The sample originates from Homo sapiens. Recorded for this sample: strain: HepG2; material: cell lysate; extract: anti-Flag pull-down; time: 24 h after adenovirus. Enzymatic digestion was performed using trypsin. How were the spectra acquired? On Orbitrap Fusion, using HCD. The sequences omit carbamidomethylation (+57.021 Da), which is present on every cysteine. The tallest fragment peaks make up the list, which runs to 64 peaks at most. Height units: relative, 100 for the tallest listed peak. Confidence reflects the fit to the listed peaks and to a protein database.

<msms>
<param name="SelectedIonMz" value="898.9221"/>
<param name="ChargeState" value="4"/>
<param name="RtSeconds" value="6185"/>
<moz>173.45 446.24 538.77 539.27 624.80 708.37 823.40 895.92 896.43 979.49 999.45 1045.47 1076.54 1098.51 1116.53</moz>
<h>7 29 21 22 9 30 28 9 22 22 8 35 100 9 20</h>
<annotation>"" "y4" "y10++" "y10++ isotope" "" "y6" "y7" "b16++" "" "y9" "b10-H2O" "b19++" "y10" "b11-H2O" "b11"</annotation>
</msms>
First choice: HGTDLSTFASVWCATRPSDPASATPGVDYVPSSR
Reliability: tentative, 60%